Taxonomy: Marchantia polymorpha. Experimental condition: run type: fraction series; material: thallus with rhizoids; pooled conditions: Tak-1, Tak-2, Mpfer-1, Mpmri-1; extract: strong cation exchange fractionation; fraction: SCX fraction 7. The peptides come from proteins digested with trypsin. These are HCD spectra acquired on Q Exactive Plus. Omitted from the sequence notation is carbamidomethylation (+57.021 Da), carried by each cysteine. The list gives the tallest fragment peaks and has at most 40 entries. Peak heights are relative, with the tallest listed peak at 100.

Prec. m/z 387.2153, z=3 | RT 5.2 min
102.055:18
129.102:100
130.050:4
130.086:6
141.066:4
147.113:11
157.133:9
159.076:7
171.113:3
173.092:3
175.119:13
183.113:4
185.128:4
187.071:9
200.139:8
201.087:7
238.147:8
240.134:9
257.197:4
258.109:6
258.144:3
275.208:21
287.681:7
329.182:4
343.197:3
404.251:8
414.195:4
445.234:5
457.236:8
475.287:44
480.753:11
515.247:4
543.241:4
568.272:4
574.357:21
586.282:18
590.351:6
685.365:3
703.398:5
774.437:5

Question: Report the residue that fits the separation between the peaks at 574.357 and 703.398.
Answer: The spacing of 129.041 matches glutamate (E), whose residue mass is 129.043.

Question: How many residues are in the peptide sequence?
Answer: Peptide length = 11 residues.

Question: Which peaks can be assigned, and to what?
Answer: 147.113 -> y1 +K, 275.208 -> y2 +K, 404.251 -> y3 +E, 475.287 -> y4 +A, 238.147 -> y4^2, 574.357 -> y5 +V, 287.681 -> y5^2, 703.398 -> y6 +E, 774.437 -> y7 +A, 445.234 -> y8^2 +D, 480.753 -> y9^2 +A, 200.139 -> b2 +AK, 457.236 -> b5 +ADA, 586.282 -> b6 +E, 129.102 -> y1-18, 130.086 -> y1-17, 257.197 -> y2-18, 343.197 -> y6-18^2, 183.113 -> b2-17, 568.272 -> b6-18, 159.076 -> int AD-28, 171.113 -> int VA, 173.092 -> int AE-28, 187.071 -> int AD, 201.087 -> int AE, 240.134 -> int EK-18, 258.109 -> int ADA, 258.144 -> int EK, 329.182 -> int AEK, 102.055 -> imm(E)

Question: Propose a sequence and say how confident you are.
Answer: AKADAEVAEKK
Probability: 99%

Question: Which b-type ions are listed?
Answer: b2, b5 and b6.